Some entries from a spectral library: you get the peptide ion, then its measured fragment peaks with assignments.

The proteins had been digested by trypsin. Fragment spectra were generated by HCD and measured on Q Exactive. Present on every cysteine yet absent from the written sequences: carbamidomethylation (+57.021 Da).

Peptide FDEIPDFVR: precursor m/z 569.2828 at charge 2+
• 633.3344 [100] y5
• 120.0808 [67] immonium F
• 263.1019 [66] b2
• 392.1443 [36] b3
• 421.2544 [32] y3
• 235.1073 [25] a2
• 175.1186 [21] y1
• 875.4594 [14] y7
• 217.0970 [13]
• 245.0750 [13] int(DE)
• 746.4166 [12] y6
• 990.4868 [10] y8
• 360.1537 [8] int(PDF)
• 616.3112 [8] y5-NH3
• 191.1171 [6]
• 364.1486 [6] a3
• 459.2233 [6] int(PDFV)
• 197.1277 [5]
• 215.1386 [5] int(EI-CO)
• 213.0860 [5] int(PD)
• 129.1023 [5]
• 536.2845 [4] y4
• 358.1593 [4] int(DEI)
• 317.1700 [4] y5 2+
• 775.4229 [4]
• 185.1281 [3]
• 183.1487 [3] int(IP-CO)
• 136.0751 [3]
• 157.1329 [3]
• 201.1229 [3]
• 146.0598 [3]
• 174.0540 [3]
• 147.1124 [3]
• 110.0713 [3]
• 431.2286 [3]
• 374.1317 [3] b3-H2O
• 857.4474 [3] y7-H2O
• 274.1875 [3] y2
• 404.2290 [3] y3-NH3
• 219.1485 [3] int(FV-CO)
• 187.1431 [2]
• 519.2542 [2] y4-NH3
• 887.4458 [2]
• 441.2140 [2]
• 211.1438 [2] int(IP)
• 158.0922 [2] y1-NH3
• 130.0648 [2]
• 627.3538 [2]
• 116.0706 [2]
• 839.4180 [2]
• 233.1639 [2]
• 774.4274 [2]
• 247.1433 [2] int(FV)
• 243.1324 [2] int(EI)
• 173.1282 [2]
• 257.1606 [2] y2-NH3
• 130.0860 [2]
• 159.0906 [2]
• 692.3553 [2]
• 185.0921 [2] int(PD-CO)
• 207.7471 [2]
• 355.1599 [2]
• 412.2184 [1]
• 470.2883 [1]
Probability correct: 0.99

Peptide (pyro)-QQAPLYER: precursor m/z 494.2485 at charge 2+
• 677.3604 [100] y5
• 240.0972 [81] b2
• 467.2238 [69] y3
• 580.3079 [53] y4
• 175.1186 [53] y1
• 339.1838 [49] y5 2+
• 183.1490 [37] int(PL-CO)
• 761.4078 [33]
• 129.0658 [33]
• 304.1610 [27] y2
• 311.1340 [23] b3
• 212.1026 [22] a2
• 748.3953 [22] y6
• 200.1387 [17]
• 199.1803 [16]
• 211.1435 [15] int(PL)
• 129.1022 [14]
• 120.0807 [14]
• 660.3532 [12]
• 195.0759 [10]
• 136.0755 [10] immonium Y
• 589.3259 [9]
• 450.1960 [8] y3-NH3
• 228.0978 [8]
• 141.1016 [7] int(AP-CO)
• 227.1748 [7]
• 170.0598 [7]
• 408.1867 [7] b4
• 110.0713 [6]
• 800.4275 [6]
• 169.0972 [6] int(AP)
• 158.0922 [6] y1-NH3
• 503.2508 [6] int(PLYE)
• 147.1125 [6]
• 293.1132 [5] int(YE)
• 223.0708 [5] b2-NH3
• 646.3702 [5]
• 222.0868 [5] b2-H2O
• 874.4939 [5]
• 130.0863 [5]
• 159.0915 [5]
• 380.1906 [5] a4
• 143.1175 [5]
• 284.1239 [5]
• 112.0869 [5] immonium R-NH3
• 374.2057 [5] int(PLY)
• 183.1120 [4]
• 287.1341 [4] y2-NH3
• 185.1645 [4]
• 661.3468 [4]
• 244.1649 [4]
• 159.0761 [4]
• 659.3516 [4] y5-H2O
• 389.2486 [4]
• 283.1383 [4] a3
• 269.1237 [4]
• 703.3704 [4]
• 602.3259 [3]
• 116.0707 [3]
• 171.1128 [3]
• 115.0869 [3]
• 774.4265 [3]
• 155.0810 [3]
• 286.1505 [3] y2-H2O
Probability correct: 0.99